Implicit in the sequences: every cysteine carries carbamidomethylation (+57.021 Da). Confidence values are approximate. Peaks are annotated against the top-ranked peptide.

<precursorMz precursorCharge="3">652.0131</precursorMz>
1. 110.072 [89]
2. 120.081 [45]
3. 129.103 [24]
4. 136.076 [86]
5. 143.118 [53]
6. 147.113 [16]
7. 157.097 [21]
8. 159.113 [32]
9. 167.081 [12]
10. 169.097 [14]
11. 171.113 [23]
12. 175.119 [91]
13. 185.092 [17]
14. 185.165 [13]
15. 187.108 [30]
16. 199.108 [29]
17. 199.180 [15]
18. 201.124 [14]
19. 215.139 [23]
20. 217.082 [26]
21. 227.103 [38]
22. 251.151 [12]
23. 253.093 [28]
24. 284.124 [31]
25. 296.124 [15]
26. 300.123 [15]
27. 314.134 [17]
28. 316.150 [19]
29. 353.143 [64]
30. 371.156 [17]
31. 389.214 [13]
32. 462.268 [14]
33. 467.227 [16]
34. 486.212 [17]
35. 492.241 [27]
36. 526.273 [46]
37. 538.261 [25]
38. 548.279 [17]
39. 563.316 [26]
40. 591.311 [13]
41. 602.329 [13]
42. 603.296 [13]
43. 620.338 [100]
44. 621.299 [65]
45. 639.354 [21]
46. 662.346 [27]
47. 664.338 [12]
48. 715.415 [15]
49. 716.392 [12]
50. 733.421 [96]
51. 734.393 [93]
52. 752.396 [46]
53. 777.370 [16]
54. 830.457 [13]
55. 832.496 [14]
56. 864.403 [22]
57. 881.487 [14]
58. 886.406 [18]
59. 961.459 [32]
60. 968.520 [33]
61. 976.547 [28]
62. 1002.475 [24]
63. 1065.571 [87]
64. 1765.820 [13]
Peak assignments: 110.07 [Imm-H], 175.12 [y1], 253.09 [b2], 284.12 [internal PEG], 371.16 [internal PEGS], 462.27 [y4], 467.23 [b4], 538.26 [b5], 563.32 [y5], 602.33 [y6-H2O], 620.34 [y6], 621.30 [b6-H2O], 715.42 [y7-H2O], 716.39 [y7-NH3], 733.42 [y7], 752.40 [b7], 832.50 [y8], 976.55 [y10]
Shortlist: {"DHTLATLPEGSVIGTSSLR": "high, 99%"}
Chemical formula: C83H140N24O30
Error: +0.4 ppm
Intensity explained: 37%
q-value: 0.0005
Precursor neutral mass: 1953.017 Da

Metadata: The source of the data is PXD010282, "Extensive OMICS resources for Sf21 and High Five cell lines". Species listed for the study: Spodoptera frugiperda and Trichoplusia ni. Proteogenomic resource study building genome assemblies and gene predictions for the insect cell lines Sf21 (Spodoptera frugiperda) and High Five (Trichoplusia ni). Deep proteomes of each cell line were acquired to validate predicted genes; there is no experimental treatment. Recorded for this sample: strain: Sf21; material: cells; extract: tryptic peptides, high pH reversed-phase prefractionated; method: MaxQuant Andromeda peak list, HCD FTMS. The sample was digested using trypsin. Charge deconvolution was applied to those fragments whose charge was readable.